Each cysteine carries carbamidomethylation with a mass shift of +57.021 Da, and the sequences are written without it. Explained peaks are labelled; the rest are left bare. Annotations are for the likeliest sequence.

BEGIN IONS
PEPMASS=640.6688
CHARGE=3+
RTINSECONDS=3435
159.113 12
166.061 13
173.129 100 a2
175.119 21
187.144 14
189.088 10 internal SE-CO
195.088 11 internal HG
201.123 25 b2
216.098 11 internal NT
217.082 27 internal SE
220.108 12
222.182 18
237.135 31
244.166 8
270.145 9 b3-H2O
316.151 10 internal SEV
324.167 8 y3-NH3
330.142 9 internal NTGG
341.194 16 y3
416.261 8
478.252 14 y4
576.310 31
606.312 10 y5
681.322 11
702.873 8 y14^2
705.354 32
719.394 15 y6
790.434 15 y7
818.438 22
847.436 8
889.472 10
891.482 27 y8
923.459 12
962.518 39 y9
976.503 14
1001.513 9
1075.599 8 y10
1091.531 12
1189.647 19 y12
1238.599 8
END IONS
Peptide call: SLSEVNTGGIATAIQHHGK, 0.99
Mods: none; Chemical formula: C81H134N26O28; Precursor mass error: -0.8 ppm; Matched intensity: 56%; Backbone bonds with an ion: 11 of 18; From protein: MGS-like domain-containing protein (KK1_038516, A0A151RCA3); Observed mass: 1918.985 Da

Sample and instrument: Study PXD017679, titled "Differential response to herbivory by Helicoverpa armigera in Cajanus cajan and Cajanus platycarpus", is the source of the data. Sampled organism(s): Cajanus cajan. Sample details: material: leaf. The protease used was trypsin. The mass spectrometer was Q Exactive HF.